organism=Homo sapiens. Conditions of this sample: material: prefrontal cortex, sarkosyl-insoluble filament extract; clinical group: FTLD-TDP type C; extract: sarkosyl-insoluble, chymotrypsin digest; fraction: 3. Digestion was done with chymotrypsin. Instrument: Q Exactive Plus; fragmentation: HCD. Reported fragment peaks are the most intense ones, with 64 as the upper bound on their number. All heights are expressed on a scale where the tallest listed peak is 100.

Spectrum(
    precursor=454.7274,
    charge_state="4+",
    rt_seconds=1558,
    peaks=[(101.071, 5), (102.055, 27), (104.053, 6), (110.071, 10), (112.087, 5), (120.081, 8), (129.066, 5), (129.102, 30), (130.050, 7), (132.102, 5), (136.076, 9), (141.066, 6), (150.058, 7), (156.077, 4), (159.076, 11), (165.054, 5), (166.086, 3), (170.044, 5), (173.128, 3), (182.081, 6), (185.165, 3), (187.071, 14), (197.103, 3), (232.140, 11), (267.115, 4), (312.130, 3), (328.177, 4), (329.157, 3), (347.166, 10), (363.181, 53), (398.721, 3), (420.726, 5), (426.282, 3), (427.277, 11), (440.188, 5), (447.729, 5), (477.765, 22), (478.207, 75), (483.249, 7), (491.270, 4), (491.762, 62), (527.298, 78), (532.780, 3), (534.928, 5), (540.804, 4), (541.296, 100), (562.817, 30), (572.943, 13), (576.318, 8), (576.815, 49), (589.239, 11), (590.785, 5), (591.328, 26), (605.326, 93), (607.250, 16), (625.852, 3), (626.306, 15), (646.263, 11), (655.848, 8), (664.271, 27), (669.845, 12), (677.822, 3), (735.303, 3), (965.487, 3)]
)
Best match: VNERNARAAVAGEDGRM (very strong, 99%)
PTMs: none
Molecular formula: C71H122N28O26S
Theoretical neutral mass: 1814.8806 Da
Share of listed intensity explained: 64%
Bonds covered: 10 of 16
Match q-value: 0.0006
Source protein: Heterogeneous nuclear ribonucleoproteins C1/C2 (HNRNPC, P07910)
Neutral mass: 1814.880 Da
Marked peaks: 150.058: y1; 363.181: y3; 478.207: y4; 607.250: y5; 664.271: y6; 735.303: y7; 534.928: y15³⁺; 572.943: y16³⁺; 420.726: b7²⁺; 491.762: b9²⁺; 328.177: b9³⁺; 541.296: b10²⁺; 576.815: b11²⁺; 605.326: b12²⁺; 669.845: b13²⁺; 589.239: y5-H2O; 646.263: y6-H2O; 447.729: b8-NH3²⁺; 965.487: b9-NH3; 483.249: b9-NH3²⁺; 532.780: b10-NH3²⁺; 101.071: internal AG-CO; 129.066: internal AG; 159.076: internal GE-CO; 187.071: internal GE; 329.157: internal DGR; 102.055: Imm-E; 104.053: Imm-M; 112.087: Imm-R-NH3